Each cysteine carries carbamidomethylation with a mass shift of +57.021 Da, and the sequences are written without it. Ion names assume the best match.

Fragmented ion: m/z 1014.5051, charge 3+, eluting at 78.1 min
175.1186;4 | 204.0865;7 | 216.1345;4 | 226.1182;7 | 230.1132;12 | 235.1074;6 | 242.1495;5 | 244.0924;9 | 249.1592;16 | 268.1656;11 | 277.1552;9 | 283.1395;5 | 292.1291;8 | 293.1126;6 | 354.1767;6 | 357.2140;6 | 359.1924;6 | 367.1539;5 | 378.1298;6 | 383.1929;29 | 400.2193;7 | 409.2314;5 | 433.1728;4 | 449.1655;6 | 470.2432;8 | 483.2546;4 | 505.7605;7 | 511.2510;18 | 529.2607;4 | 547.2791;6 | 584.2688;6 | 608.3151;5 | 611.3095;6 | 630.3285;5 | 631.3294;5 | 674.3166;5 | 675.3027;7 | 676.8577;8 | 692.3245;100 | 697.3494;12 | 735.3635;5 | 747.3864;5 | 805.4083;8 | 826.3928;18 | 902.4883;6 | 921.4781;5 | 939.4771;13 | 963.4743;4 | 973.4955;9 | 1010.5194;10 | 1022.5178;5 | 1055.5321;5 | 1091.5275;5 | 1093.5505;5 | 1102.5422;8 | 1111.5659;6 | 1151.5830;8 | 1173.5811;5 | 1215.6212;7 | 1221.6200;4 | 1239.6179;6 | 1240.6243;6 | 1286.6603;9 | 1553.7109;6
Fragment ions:
y6: 692.32
y7 +L: 805.41
b2 +YL: 277.16
b7: 630.33
b10 +TEI: 973.50
b11 +E: 1102.54
b12 +L: 1215.62
b13 +A: 1286.66
y2-H2O: 292.13
y2-NH3: 293.11
y6-H2O: 674.32
y6-NH3: 675.30
a2: 249.16
internal-PGA: 226.12
internal-GAT: 230.11
internal-LPG: 268.17
internal-PGAG: 283.14
internal-PGAGA: 354.18
internal-PGLD: 383.19
internal-QLSA: 400.22
internal-PGLDQ: 511.25
Top candidate: YLPGAGATEIELATQLSAYADTLPGLDQY
Match confidence: good
Chemical formula: C137H209N31O47
Theoretical neutral mass: 3040.4917 Da
Mass error: +0.6 ppm
Bonds covered: 8 of 28
Protein's organism: Drosophila melanogaster
Peptide ends: one end was not made by the enzyme
Residues the ladder does not order: Y1-L2, P3-A7, T8-I10, T14-T22, P24-Y29

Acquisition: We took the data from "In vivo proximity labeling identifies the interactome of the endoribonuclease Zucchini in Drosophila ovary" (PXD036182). Taxonomy: Drosophila melanogaster. Proteolytic enzyme: trypsin. Mass spectrometer: Orbitrap Eclipse. Fragmentation method: HCD.